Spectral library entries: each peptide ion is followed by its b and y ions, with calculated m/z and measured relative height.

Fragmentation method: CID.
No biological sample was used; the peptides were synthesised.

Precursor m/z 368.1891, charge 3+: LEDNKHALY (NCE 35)
182.081 24 y_1
243.134 13 b_2
295.165 3 y_2
358.161 10 b_3
373.203 5 y_6²⁺
404.701 13 b_7²⁺
430.717 75 y_7²⁺
461.243 28 b_8²⁺
472.204 2 b_4
495.238 100 y_8²⁺
503.261 1 y_4
808.395 2 b_7

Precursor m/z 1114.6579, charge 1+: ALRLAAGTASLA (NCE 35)
341.230 2 b_3
454.314 3 b_4
525.351 5 b_5
596.388 6 b_6
653.409 5 b_7
754.457 7 b_8
825.494 12 b_9
912.526 26 b_10
930.537 6 y_10
1025.610 97 b_11
1043.621 100 y_11

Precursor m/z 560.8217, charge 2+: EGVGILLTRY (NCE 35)
182.081 10 y_1
187.071 3 b_2
286.140 5 b_3
333.203 1 y_5²⁺
338.182 14 y_2
343.161 3 b_4
439.230 53 y_3
456.245 49 b_5
467.790 6 y_8²⁺
470.285 86 b_9²⁺
496.300 2 y_9²⁺
552.314 83 y_4
569.329 5 b_6
665.398 100 y_5
682.413 9 b_7
778.482 7 y_6
783.461 4 b_8
835.504 25 y_7
934.572 2 y_8
939.562 16 b_9

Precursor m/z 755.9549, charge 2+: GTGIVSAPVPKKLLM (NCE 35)
263.142 21 y_2
329.182 7 b_4
376.226 2 y_3
414.772 1 y_7²⁺
428.250 10 b_5
463.299 4 y_8²⁺
498.817 4 y_9²⁺
504.321 11 y_4
515.282 4 b_6
542.333 12 y_10²⁺
568.345 44 b_12²⁺
586.320 18 b_7
591.868 16 y_11²⁺
624.887 38 b_13²⁺
632.416 18 y_5
648.410 8 y_12²⁺
676.920 11 y_13²⁺
681.429 93 b_14²⁺
683.372 8 b_8
727.444 29 y_14²⁺
729.469 61 y_6
782.441 18 b_9
828.538 5 y_7
879.493 11 b_10
925.590 100 y_8
996.627 21 y_9
1007.588 15 b_11
1083.659 40 y_10
1135.683 14 b_12
1182.728 16 y_11
1248.767 44 b_13

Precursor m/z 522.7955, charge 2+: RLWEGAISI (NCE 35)
219.134 53 y_2
332.218 10 y_3
357.190 2 b_6²⁺
413.732 14 b_7²⁺
456.272 6 b_3
457.248 73 b_8²⁺
460.277 3 y_5
585.314 6 b_4
589.319 4 y_6
642.336 2 b_5
713.373 25 b_6
775.398 1 y_7
826.457 100 b_7
913.489 22 b_8

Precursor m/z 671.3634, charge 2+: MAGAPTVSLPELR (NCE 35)
203.085 2 b_2
260.106 11 b_3
288.203 3 y_2
331.143 15 b_4
506.295 38 y_9²⁺
514.298 22 y_4
529.244 1 b_6
541.814 2 y_10²⁺
570.325 2 y_11²⁺
605.843 2 y_12²⁺
627.382 7 y_5
628.312 11 b_7
714.414 26 y_6
715.344 7 b_8
813.483 6 y_7
828.428 7 b_9
914.531 3 y_8
1011.583 100 y_9
1054.524 2 b_11
1139.642 5 y_11

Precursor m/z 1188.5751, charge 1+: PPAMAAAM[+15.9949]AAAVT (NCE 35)
397.190 2 b_4
468.228 6 b_5
539.265 5 b_6
610.302 7 b_7
757.337 4 b_8
828.374 9 b_9
899.411 16 b_10
970.448 35 b_11
1069.517 100 b_12

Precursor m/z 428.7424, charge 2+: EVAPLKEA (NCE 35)
219.098 4 y_2
229.118 8 b_2
279.168 89 y_5²⁺
300.155 7 b_3
314.687 23 y_6²⁺
347.193 21 y_3
384.219 7 b_7²⁺
397.208 2 b_4
460.277 7 y_4
557.329 100 y_5
628.366 25 y_6
638.387 1 b_6
767.430 2 b_7

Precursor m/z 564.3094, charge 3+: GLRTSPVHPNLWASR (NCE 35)
175.119 2 y_1
262.151 2 y_2
306.677 3 b_6²⁺
327.214 1 b_3
333.188 10 y_3
356.211 2 b_7²⁺
373.701 1 y_6²⁺
422.227 60 y_7²⁺
424.741 54 b_8²⁺
473.267 3 b_9²⁺
490.757 14 y_8²⁺
515.294 2 b_5
519.267 20 y_4
530.288 17 b_10²⁺
586.830 9 b_11²⁺
588.817 2 y_10²⁺
632.352 20 y_5
679.870 3 b_12²⁺
711.415 74 b_7
715.389 6 b_13²⁺
746.394 12 y_6
758.905 4 b_14²⁺
843.447 100 y_7
848.474 56 b_8
980.506 2 y_8

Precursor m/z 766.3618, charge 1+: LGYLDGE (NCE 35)
320.109 3 y_3
334.176 34 b_3
433.193 19 y_4
447.260 21 b_4
562.287 100 b_5
596.256 22 y_5
619.309 20 b_6
653.278 8 y_6

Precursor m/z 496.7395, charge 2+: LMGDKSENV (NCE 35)
232.129 4 y_2
245.132 21 b_2
417.180 6 b_4
438.200 29 b_8²⁺
440.197 8 y_8²⁺
448.204 6 y_4
545.275 2 b_5
576.299 3 y_5
632.307 2 b_6
691.326 1 y_6
748.347 100 y_7
761.350 8 b_7
875.393 7 b_8
879.388 6 y_8

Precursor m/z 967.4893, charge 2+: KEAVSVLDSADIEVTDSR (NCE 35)
329.182 4 b_3
377.178 4 y_3
428.250 17 b_4
478.226 15 y_4
503.246 6 y_9²⁺
515.282 6 b_5
546.762 4 y_10²⁺
577.294 27 y_5
604.276 6 y_11²⁺
614.351 21 b_6
706.337 29 y_6
710.352 6 y_13²⁺
727.435 29 b_7
728.880 12 b_14²⁺
779.404 10 b_15²⁺
803.402 33 y_15²⁺
819.421 50 y_7
836.917 17 b_16²⁺
838.921 8 y_16²⁺
842.462 56 b_8
880.433 12 b_17²⁺
903.442 58 y_17²⁺
929.494 8 b_9
934.448 94 y_8
1000.531 15 b_10
1005.485 17 y_9
1092.517 100 y_10
1115.558 29 b_11
1207.544 90 y_11
1228.642 12 b_12
1320.628 92 y_12
1357.685 15 b_13
1419.696 27 y_13
1456.753 15 b_14
1506.728 56 y_14
1605.797 19 y_15
1672.828 29 b_16
1676.834 12 y_16
1759.860 4 b_17
1805.876 6 y_17

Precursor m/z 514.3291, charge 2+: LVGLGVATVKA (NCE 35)
213.160 25 b_2
218.150 8 y_2
270.181 7 b_3
317.218 6 y_3
383.265 19 b_4
408.253 2 y_9²⁺
418.266 9 y_4
440.287 7 b_5
457.787 5 y_10²⁺
469.805 28 b_10²⁺
489.303 17 y_5
539.355 17 b_6
588.372 3 y_6
610.392 6 b_7
645.393 38 y_7
711.440 3 b_8
758.477 5 y_8
810.508 23 b_9
815.499 100 y_9
914.567 2 y_10

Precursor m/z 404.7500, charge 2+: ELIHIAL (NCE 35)
132.102 100 y_1
203.139 15 y_2
243.134 4 b_2
316.223 12 y_3
339.203 12 b_6²⁺
453.282 27 y_4
566.366 19 y_5
677.398 35 b_6